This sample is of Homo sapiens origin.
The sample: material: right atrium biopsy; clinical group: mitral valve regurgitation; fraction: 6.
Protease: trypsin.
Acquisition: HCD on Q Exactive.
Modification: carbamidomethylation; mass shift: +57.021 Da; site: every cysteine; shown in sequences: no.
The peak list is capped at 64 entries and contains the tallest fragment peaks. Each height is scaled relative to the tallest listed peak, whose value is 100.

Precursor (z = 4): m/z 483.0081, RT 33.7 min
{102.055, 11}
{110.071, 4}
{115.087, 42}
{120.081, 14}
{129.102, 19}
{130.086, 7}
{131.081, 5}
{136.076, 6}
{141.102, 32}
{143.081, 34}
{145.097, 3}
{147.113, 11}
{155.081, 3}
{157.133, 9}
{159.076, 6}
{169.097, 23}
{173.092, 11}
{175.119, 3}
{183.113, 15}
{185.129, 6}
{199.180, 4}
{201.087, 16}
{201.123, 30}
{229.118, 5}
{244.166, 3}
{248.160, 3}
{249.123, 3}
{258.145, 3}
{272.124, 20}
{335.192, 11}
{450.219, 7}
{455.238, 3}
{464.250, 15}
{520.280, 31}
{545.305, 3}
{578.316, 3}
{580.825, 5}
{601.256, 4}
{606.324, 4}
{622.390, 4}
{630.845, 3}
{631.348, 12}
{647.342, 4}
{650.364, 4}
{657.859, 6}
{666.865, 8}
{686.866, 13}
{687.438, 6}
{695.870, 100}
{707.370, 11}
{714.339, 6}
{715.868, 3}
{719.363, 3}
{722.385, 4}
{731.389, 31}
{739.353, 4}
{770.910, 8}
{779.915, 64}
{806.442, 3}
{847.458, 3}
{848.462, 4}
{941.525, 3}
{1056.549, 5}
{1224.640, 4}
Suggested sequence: AAEVPAPIRDLSMKDSTK
How sure: 0.99
Alternative assignments: n/a
Theoretical neutral mass: 1928.0037 Da
Mass error: -0.2 ppm
Bonds covered: 12 of 17
Organism: Homo sapiens
Peaks accounted for: 695.870 -> y12++, 779.915 -> y14++, 115.087 -> a2, 143.081 -> b2, 141.102 -> internal-PA-CO, 731.389 -> y13++, 520.280 -> y14+++, 201.123 -> internal-LS, 169.097 -> internal-PA, 272.124 -> b3, 129.102 -> y1-H2O, 201.087 -> internal-AE, 183.113 -> internal-LS-H2O, 464.250 -> y12+++, 686.866 -> y12-H2O++, 147.113 -> y1, 173.092 -> internal-AE-CO, 335.192 -> y3, 102.055 -> imm E, 770.910 -> y14-H2O++, 130.086 -> y1-NH3, 450.219 -> y4, 229.118 -> internal-EV, 722.385 -> y13-H2O++, 650.364 -> internal-PAPIRD, 647.342 -> y11++, 578.316 -> y5, 248.160 -> y2, 455.238 -> y8++